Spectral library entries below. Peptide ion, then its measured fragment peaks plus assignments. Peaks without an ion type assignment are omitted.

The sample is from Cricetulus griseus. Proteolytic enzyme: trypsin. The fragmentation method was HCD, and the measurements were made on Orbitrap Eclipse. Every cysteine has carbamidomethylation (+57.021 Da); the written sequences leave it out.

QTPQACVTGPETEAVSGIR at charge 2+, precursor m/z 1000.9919
1216.618[100] (y12)
886.938[99] (y17(2+) M+1)
1115.570[81] (y11)
886.437[79] (y17(2+))
992.486[56] (p-NH3(2+))
226.119[45] (int. PQ)
1058.549[39] (y10)
1475.717[38] (y14)
1315.686[34] (y13)
991.985[32] (p-H2O(2+))
1546.753[30] (y15)
297.156[30] (int. PQA)
1772.867[21] (y17 M+1)
457.187[19] (int. PQAC)
509.237[19] (b5-NH3)
432.257[18] (y4)
1771.864[16] (y17)
556.256[13] (int. PQACV)
438.199[13] (b4-NH3)
877.929[11] (y17-NH3(2+))
602.363[11] (y6)
832.453[10] (y8)
526.263[10] (b5)
175.119[10] (y1)
657.303[10] (int. PQACVT)
508.252[7] (b5-H2O)
212.103[7] (b2-H2O)
230.114[7] (b2)
345.225[6] (y3)
531.326[6] (y5)
327.167[6] (b3)
877.431[6] (y17-H2O(2+))
731.406[6] (y7)
785.363[5] (b7)
198.124[5] (int. PQ-CO)
202.119[5] (a2)
437.215[4] (b4-H2O)
767.352[4] (b7-H2O)
668.284[4] (b6-H2O)
455.226[3] (b4)
669.272[3] (b6-NH3)
868.398[3] (b8-H2O)
686.295[3] (b6)
Estimated confidence: confident, 99%

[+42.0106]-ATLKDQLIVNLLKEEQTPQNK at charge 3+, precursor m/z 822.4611
486.268[100] (y4)
816.790[85] (p-NH3(3+))
1101.555[71] (y9)
973.460[65] (y8)
226.119[62] (int. PQ)
1005.549[62] (y17(2+))
1069.596[51] (y18(2+))
816.454[43] (p-H2O(3+))
812.457[42] (b7)
925.539[36] (b8)
1214.637[35] (y10)
215.103[34] (b2)
261.156[32] (y2)
626.370[30] (b11(2+))
844.416[29] (y7)
587.316[27] (y5)
463.272[24] (b8(2+))
310.177[24] (b3-H2O)
551.282[23] (y9(2+))
1138.650[23] (b10)
784.778[22] (y20(3+))
1024.604[21] (b9)
713.400[20] (y18(3+))
699.367[19] (b6)
1441.766[19] (y12)
512.806[18] (b9(2+))
948.033[17] (y16(2+))
571.310[17] (b5)
328.188[16] (b3)
242.187[15] (int. LK)
469.242[14] (y4-NH3)
Estimated confidence: confident, 99%